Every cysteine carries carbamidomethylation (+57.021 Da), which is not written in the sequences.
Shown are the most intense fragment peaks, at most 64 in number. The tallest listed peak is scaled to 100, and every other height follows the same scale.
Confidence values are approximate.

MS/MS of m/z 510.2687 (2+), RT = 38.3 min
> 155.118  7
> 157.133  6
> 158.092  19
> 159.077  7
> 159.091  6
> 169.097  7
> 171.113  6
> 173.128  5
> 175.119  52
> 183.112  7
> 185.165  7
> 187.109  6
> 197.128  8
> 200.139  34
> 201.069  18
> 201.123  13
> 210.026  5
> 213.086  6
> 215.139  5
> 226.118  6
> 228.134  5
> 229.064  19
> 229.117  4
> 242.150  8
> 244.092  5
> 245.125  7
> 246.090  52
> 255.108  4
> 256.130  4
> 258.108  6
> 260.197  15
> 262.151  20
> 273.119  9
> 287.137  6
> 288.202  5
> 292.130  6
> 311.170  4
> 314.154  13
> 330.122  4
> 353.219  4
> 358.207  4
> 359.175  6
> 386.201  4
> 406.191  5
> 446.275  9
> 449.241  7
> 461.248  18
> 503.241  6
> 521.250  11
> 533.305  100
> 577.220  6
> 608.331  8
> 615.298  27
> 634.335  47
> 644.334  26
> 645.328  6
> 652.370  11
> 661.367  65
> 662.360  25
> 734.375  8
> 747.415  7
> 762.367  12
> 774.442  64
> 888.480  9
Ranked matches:
1. MNIQSAISR: 0.99
Mass error: -0.1 ppm
Matched intensity: 58%
Cleavages seen: 7 of 8
Fragment ions:
- y1, 175.119
- y2, 262.151
- y4, 446.275
- y5, 533.305
- y6, 661.367
- y7, 774.442
- y8, 888.480
- b2, 246.090
- b3, 359.175
- y1-NH3, 158.092
- y2-NH3, 245.125
- y3-NH3, 358.207
- y6-NH3, 644.334
- b2-NH3, 229.064
- SA internal, 159.077
- IS-CO internal, 173.128
- IS-H2O internal, 183.112
- NI-CO internal, 200.139
- IS internal, 201.123
- NI internal, 228.134
- IQ internal, 242.150
- QSA internal, 287.137

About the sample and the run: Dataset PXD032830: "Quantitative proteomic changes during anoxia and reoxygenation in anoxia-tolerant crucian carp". Experimental condition: organism: Carassius carassius. The enzyme used for digestion was trypsin. For these measurements the instrument was Q Exactive.